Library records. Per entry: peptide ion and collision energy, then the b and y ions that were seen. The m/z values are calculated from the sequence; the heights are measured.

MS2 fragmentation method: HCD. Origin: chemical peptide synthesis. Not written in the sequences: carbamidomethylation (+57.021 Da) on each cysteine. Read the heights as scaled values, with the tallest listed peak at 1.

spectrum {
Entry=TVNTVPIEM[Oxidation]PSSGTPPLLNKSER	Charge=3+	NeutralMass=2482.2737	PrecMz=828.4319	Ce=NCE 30
# 质荷比;相对强度;归属
175.12;0.01;y1
201.12;0.10;b2
315.17;0.09;b3
391.19;0.02;y3
416.21;0.11;b4
515.28;0.04;b5
527.31;0.07;y9++
633.33;0.04;y5
741.90;0.05;y14++
746.42;0.01;y6
815.42;0.06;y15++
879.94;0.06;y16++
956.55;0.02;y8
985.01;1.00;y18++
1034.54;0.04;y19++
1053.61;0.20;y9
1085.06;0.02;y20++
1142.09;0.06;y21++
1154.65;0.01;y10
1211.67;0.04;y11
1298.71;0.02;y12
1482.79;0.13;y14
}

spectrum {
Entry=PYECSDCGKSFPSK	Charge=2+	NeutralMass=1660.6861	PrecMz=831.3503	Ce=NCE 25
# 质荷比;相对强度;归属
234.14;0.09;y2
261.12;0.19;b2
331.20;1.00;y3
390.17;0.34;b3
478.27;0.19;y4
550.20;0.11;b4
565.30;0.26;y5
636.77;0.12;y11++
701.29;0.69;y12++
750.41;0.14;y7
752.26;0.22;b6
758.30;0.12;b13++
782.82;0.34;y13++
910.45;0.34;y8
1097.40;0.11;b9
1112.50;0.18;y10
1184.43;0.11;b10
1272.53;0.43;y11
1331.50;0.68;b11
1401.58;0.23;y12
}

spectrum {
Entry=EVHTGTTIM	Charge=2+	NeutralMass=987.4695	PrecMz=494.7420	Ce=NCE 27
# 质荷比;相对强度;归属
150.06;1.00;y1
263.14;0.14;y2
363.67;0.02;b7++
366.18;0.07;b3
467.22;0.07;b4
524.25;0.04;b5
625.29;0.10;b6
726.34;0.64;b7
760.37;0.01;y7
839.43;0.23;b8
}

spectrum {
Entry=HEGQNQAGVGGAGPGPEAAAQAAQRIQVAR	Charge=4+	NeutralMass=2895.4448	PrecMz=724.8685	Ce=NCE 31
# 质荷比;相对强度;归属
175.12;0.09;y1
267.11;0.05;b2
283.62;0.07;b5++
324.13;0.02;b3
345.22;0.01;y3
347.65;0.19;b6++
383.17;0.19;b7++
411.68;0.13;b8++
452.19;0.08;b4
461.21;0.06;b9++
471.29;0.02;y8++
489.72;0.09;b10++
506.80;0.02;y9++
518.23;0.09;b11++
527.29;0.21;y15+++
546.30;0.01;y16+++
553.75;0.01;b12++
566.23;0.09;b5
570.83;0.04;y10++
578.65;0.47;y17+++
582.26;0.01;b13++
597.66;0.22;y18+++
606.35;0.08;y11++
641.87;0.17;y12++
659.35;0.03;y21+++
677.39;0.24;y13++
694.29;0.20;b6
741.91;0.09;y14++
765.33;0.18;b7
790.44;0.50;y15++
818.95;0.44;y16++
822.35;0.61;b8
867.47;1.00;y17++
877.46;0.04;y28+++
895.98;0.76;y18++
921.42;0.21;b9
931.50;0.13;y19++
960.01;0.29;y20++
978.44;0.08;b10
988.52;0.97;y21++
1035.46;0.08;b11
1038.06;0.05;y22++
1066.57;0.17;y23++
1102.09;0.04;y24++
1106.50;0.09;b12
1163.52;0.12;b13
1317.59;0.01;b15
}

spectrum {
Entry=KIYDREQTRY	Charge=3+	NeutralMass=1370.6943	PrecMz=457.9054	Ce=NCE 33
# 质荷比;相对强度;归属
426.72;0.11;y6++
439.23;0.01;y3
484.23;0.22;y7++
565.76;0.87;y8++
567.29;0.03;y4
622.31;1.00;y9++
696.33;0.02;y5
}

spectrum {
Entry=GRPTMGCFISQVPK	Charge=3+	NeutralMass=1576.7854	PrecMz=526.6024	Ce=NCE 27
# 质荷比;相对强度;归属
147.11;0.11;y1
214.13;0.03;b2
244.17;0.67;y2
279.67;0.02;y5++
300.65;0.10;b6++
336.21;0.07;y6++
343.23;0.09;y3
380.67;0.26;b7++
409.74;0.04;y7++
412.23;0.06;b4
454.20;0.29;b8++
471.29;0.09;y4
489.76;0.06;y8++
510.74;0.14;b9++
543.27;0.20;b5
554.26;0.02;b10++
558.32;1.00;y5
600.29;0.26;b6
667.82;0.07;b12++
671.41;0.64;y6
760.32;0.45;b7
818.48;0.43;y7
907.39;0.43;b8
1235.57;0.02;b11
}

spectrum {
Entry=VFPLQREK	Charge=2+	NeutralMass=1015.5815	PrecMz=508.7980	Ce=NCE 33
# 质荷比;相对强度;归属
147.11;0.24;y1
247.14;0.10;b2
276.16;0.12;y2
337.20;0.03;y5++
344.20;0.02;b3
371.22;0.03;b6++
385.73;1.00;y6++
432.26;0.11;y3
457.28;0.01;b4
459.26;0.14;y7++
560.32;0.24;y4
585.34;0.03;b5
673.40;0.26;y5
741.44;0.03;b6
770.45;0.95;y6
870.48;0.03;b7
917.52;0.22;y7
}

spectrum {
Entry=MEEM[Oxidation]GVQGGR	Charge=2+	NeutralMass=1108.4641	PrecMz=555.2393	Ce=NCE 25
# 质荷比;相对强度;归属
175.12;0.07;y1
232.14;0.10;y2
261.09;0.87;b2
289.16;0.70;y3
360.68;0.07;y7++
390.13;0.37;b3
417.22;0.80;y4
425.20;0.60;y8++
489.72;0.23;y9++
516.29;0.10;y5
537.17;0.20;b4
573.31;0.80;y6
594.19;0.07;b5
693.26;0.20;b6
720.35;0.50;y7
821.32;0.10;b7
849.39;1.00;y8
978.43;0.23;y9
}